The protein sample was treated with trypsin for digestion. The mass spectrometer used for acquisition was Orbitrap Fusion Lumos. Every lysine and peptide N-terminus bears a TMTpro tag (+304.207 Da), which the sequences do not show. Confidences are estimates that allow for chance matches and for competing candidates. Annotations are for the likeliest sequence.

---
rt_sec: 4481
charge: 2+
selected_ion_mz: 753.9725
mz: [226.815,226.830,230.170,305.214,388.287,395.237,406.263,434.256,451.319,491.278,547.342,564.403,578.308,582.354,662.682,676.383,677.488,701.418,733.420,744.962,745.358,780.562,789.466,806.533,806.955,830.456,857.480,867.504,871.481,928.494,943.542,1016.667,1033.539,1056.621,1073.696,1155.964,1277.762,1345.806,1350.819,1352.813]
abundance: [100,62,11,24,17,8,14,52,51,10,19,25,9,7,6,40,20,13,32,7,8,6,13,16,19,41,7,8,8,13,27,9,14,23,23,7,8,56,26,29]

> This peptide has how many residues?
Its length is 8 residues.

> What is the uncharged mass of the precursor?
By the relation M = (m/z − 1.00728) × 2, M is 1505.930 Da.

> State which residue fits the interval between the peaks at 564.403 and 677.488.
Gap 113.085: leucine or isoleucine (L/I), residue mass 113.084.

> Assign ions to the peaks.
y(1) +K = 451.319; y(2) +L = 564.403; y(3) +I = 677.488; y(4) +E = 806.533; y(6) +PI = 1016.667; y(7) +G = 1073.696; b(1) +E = 434.256; b(2) +G = 491.278; b(4) +PI = 701.418; b(5) +E = 830.456; b(6) +I = 943.542; b(7) +L = 1056.621; a(1) = 406.263; precursor-H2O++ = 744.962; cleaved tag = 305.214

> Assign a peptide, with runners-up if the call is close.
EGPIEILK, almost certain

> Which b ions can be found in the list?
b1, b2, b4, b5, b6 and b7.